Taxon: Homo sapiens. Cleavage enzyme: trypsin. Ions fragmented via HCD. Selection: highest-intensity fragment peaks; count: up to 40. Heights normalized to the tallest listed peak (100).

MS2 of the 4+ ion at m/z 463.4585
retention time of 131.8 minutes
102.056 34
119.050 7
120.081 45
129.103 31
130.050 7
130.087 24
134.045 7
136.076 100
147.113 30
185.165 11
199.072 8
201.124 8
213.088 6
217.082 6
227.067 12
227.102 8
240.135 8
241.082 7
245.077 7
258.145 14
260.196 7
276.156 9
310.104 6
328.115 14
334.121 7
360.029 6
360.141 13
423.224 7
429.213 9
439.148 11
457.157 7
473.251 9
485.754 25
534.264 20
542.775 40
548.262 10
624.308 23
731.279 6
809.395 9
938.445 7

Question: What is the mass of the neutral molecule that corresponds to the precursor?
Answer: 1849.805 Da, from (m/z − 1.00728) × 4.

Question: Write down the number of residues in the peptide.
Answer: The peptide is 14 residues long.

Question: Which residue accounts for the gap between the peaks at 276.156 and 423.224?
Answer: It works out to 147.068, which fits phenylalanine (F) (residue mass 147.068).

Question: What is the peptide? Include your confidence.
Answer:
#1 EDTEEYNLRDYFEK, 0.99

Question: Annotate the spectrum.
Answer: {"102.056": "a1", "120.081": "immonium F", "129.103": "y1-H2O", "130.087": "y1-NH3", "136.076": "immonium Y", "147.113": "y1", "217.082": "a2", "227.067": "b2-H2O", "245.077": "b2", "258.145": "y2-H2O", "276.156": "y2", "328.115": "b3-H2O", "360.141": "int TEE", "423.224": "y3", "429.213": "y6(2+)", "457.157": "b4-H2O", "485.754": "y7(2+)", "534.264": "y8-NH3(2+)", "542.775": "y8(2+)", "624.308": "y9(2+)"}